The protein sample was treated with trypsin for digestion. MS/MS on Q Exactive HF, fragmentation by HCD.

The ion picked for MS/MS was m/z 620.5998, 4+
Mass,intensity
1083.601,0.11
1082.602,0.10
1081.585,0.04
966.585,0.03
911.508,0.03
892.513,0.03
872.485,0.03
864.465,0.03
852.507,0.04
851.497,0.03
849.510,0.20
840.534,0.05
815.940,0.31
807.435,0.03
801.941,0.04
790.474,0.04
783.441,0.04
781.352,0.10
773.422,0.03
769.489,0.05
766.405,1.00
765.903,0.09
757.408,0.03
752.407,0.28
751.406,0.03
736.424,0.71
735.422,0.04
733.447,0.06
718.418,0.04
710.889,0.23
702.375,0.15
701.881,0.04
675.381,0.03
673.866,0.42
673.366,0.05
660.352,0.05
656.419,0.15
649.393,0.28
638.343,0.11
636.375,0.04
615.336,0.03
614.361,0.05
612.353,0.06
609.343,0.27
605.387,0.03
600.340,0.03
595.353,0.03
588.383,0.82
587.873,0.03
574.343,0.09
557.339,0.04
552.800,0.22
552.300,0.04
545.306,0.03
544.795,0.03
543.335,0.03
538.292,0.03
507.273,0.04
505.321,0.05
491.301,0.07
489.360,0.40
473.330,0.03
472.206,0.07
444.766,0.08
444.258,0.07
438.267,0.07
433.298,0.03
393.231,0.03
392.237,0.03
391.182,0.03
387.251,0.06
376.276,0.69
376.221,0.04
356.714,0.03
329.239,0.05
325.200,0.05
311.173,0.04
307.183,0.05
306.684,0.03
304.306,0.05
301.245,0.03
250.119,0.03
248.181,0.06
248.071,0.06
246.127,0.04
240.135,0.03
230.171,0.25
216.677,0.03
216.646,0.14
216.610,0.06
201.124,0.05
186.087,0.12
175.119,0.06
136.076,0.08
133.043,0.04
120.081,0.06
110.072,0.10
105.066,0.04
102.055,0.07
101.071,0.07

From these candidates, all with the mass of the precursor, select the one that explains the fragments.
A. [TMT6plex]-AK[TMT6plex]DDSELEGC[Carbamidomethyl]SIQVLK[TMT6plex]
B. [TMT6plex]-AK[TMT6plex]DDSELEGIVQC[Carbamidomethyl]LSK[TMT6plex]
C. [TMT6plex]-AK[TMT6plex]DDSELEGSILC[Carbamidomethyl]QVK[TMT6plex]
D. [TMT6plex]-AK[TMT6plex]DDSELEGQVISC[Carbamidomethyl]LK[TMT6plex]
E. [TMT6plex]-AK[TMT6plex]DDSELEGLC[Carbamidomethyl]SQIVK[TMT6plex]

D
The b and y ions that match come to 8 for A, 10 for B, 7 for C, 15 for D and 7 for E.

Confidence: 99%
Labelled peaks:
766.405,b10++
736.424,y4
376.276,y1
673.866,b8++
489.360,y2
815.940,b11++
649.393,y3
609.343,b7++
230.171,cleaved tag
552.800,b6++
849.510,y5
702.375,b9++
186.087,internal-GQ
444.766,b4++
101.071,immonium Q
102.055,immonium E
387.251,b3++
248.071,internal-SC[Carbamidomethyl]
325.200,y3++
201.124,internal-IS
133.043,immonium C(cam)
1081.585,y15-NH3++
718.418,y4-H2O
872.485,b12++
600.340,b7-H2O++
757.408,b10-H2O++